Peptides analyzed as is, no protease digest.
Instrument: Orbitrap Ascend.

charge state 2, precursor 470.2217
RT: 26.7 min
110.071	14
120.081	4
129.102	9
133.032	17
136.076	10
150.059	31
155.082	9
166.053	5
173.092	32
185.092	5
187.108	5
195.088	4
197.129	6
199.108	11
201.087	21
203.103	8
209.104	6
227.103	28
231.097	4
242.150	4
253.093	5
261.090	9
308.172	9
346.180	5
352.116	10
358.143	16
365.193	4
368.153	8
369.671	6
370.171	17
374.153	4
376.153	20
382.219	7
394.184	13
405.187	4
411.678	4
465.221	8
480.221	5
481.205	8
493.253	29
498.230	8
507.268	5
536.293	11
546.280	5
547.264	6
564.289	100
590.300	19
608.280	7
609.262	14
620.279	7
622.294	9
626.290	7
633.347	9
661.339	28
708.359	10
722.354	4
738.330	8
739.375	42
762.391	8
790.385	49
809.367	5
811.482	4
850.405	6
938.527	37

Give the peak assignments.
110.071 → imm. H
150.059 → y1
261.090 → y2-H2O
308.172 → b3
358.143 → y3-H2O
365.193 → b4
376.153 → y3
394.184 → internal-AHGQ
411.678 → y8-H2O++
493.253 → b5
536.293 → a6
546.280 → b6-H2O
547.264 → b6-NH3
564.289 → b6
633.347 → a7
661.339 → b7
762.391 → a8
790.385 → b8

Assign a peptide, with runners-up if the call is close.
VAHGQAPEM [very high, 99%]

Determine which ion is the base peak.
Identity of m/z 564.289: b6 - the first 6 residues (VAHGQA), charge 1+.

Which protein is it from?
Lysine-rich nucleolar protein 1 (KNOP1, Q1ED39), residues 53 to 61.